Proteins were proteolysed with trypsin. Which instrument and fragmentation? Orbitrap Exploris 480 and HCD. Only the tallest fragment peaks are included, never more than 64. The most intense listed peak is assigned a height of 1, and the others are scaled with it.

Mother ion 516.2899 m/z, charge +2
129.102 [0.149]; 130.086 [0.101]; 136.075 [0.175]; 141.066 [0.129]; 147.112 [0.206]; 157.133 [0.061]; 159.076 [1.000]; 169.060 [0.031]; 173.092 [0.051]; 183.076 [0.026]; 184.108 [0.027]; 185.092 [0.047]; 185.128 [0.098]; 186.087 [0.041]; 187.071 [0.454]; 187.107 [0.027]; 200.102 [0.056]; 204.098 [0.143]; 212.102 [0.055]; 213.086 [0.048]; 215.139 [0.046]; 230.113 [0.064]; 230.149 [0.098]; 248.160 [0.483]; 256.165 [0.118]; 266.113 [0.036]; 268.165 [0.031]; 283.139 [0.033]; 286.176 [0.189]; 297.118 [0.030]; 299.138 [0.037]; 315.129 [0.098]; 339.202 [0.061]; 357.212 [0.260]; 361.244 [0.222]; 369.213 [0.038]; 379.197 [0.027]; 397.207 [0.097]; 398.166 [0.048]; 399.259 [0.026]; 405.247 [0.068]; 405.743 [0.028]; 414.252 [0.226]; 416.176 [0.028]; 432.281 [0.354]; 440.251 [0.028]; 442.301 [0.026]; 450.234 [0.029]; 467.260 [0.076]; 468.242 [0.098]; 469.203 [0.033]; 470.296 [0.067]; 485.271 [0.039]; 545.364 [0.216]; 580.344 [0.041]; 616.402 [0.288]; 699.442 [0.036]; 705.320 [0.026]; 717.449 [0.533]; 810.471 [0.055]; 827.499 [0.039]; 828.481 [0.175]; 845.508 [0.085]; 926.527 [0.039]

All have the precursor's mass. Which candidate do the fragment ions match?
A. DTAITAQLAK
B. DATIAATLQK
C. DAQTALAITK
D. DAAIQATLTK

The peptide is DAQTALAITK (C).

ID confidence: 0.99
Annotated peaks: 129.10 -> y(1)-H2O; 130.09 -> y(1)-NH3; 147.11 -> y(1); 157.13 -> int(AL-CO); 159.08 -> a(2); 169.06 -> b(2)-H2O; 173.09 -> int(TA); 185.13 -> int(AL); 187.07 -> b(2); 200.10 -> int(AQ); 212.10 -> int(QT-H2O); 215.14 -> int(IT); 230.11 -> int(QT); 230.15 -> y(2)-H2O; 248.16 -> y(2); 256.17 -> int(ALA); 268.17 -> int(TAL-H2O); 286.18 -> int(TAL); 297.12 -> b(3)-H2O; 315.13 -> b(3); 357.21 -> int(TALA); 361.24 -> y(3); 398.17 -> b(4)-H2O; 399.26 -> int(LAIT); 414.25 -> y(8)-H2O++; 416.18 -> b(4); 432.28 -> y(4); 469.20 -> b(5)-H2O; 545.36 -> y(5); 616.40 -> y(6); 699.44 -> y(7)-H2O; 717.45 -> y(7); 827.50 -> y(8)-H2O; 828.48 -> y(8)-NH3; 845.51 -> y(8)